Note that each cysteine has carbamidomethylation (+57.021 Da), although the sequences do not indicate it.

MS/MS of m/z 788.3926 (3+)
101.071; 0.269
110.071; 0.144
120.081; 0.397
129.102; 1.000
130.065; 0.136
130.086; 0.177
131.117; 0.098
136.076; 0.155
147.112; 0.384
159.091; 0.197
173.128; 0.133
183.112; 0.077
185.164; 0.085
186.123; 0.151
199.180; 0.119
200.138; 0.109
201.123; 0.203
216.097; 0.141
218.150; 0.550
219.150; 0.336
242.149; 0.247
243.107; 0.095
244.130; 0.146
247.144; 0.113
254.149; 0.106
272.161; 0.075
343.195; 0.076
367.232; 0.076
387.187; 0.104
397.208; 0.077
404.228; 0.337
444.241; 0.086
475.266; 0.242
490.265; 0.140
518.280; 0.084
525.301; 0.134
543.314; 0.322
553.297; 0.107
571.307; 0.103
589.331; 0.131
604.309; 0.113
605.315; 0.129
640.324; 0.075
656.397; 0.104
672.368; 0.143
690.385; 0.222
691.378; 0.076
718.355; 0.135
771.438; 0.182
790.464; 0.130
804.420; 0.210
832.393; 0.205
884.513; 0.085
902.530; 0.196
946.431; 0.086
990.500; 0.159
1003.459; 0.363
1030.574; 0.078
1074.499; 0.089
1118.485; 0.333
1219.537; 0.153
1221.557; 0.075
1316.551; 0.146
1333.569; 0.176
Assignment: FVKDVTVLQNTDGNNNEAWAK
How sure: near certain
Other candidates: none
Calculated monoisotopic mass: 2362.1553 Da | Intensity explained: 70% | Cleavages seen: 17 of 20 | Protein: Lactotransferrin (LTF, P02788) | Taxon: Homo sapiens | Order not fixed by the main ion series: F1-V2, K3-D4, V7-L8
Annotated peaks:
101.071; 0.269 immonium Q
110.071; 0.144 unassigned
120.081; 0.397 immonium F
129.102; 1.000 y1-H2O
130.065; 0.136 unassigned
130.086; 0.177 y1-NH3
131.117; 0.098 unassigned
136.076; 0.155 unassigned
147.112; 0.384 y1
159.091; 0.197 immonium W
173.128; 0.133 unassigned
183.112; 0.077 unassigned
185.164; 0.085 unassigned
186.123; 0.151 unassigned
199.180; 0.119 unassigned
200.138; 0.109 y2-H2O
201.123; 0.203 y2-NH3
216.097; 0.141 int NT
218.150; 0.550 y2
219.150; 0.336 a2
242.149; 0.247 int LQ
243.107; 0.095 int QN
244.130; 0.146 int KD
247.144; 0.113 b2
254.149; 0.106 unassigned
272.161; 0.075 unassigned
343.195; 0.076 int VKD
367.232; 0.076 unassigned
387.187; 0.104 unassigned
397.208; 0.077 unassigned
404.228; 0.337 y3
444.241; 0.086 int KDVT
475.266; 0.242 y4
490.265; 0.140 b4
518.280; 0.084 unassigned
525.301; 0.134 unassigned
543.314; 0.322 unassigned
553.297; 0.107 unassigned
571.307; 0.103 unassigned
589.331; 0.131 b5
604.309; 0.113 y5
605.315; 0.129 unassigned
640.324; 0.075 unassigned
656.397; 0.104 unassigned
672.368; 0.143 b6-H2O
690.385; 0.222 b6
691.378; 0.076 unassigned
718.355; 0.135 y6
771.438; 0.182 b7-H2O
790.464; 0.130 unassigned
804.420; 0.210 unassigned
832.393; 0.205 y7
884.513; 0.085 b8-H2O
902.530; 0.196 b8
946.431; 0.086 y8
990.500; 0.159 unassigned
1003.459; 0.363 y9
1030.574; 0.078 unassigned
1074.499; 0.089 unassigned
1118.485; 0.333 y10
1219.537; 0.153 y11
1221.557; 0.075 unassigned
1316.551; 0.146 y12-NH3
1333.569; 0.176 y12

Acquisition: Taxon: Homo sapiens. Conditions of this sample: material: ejaculated spermatozoa. Fragmentation mode: HCD.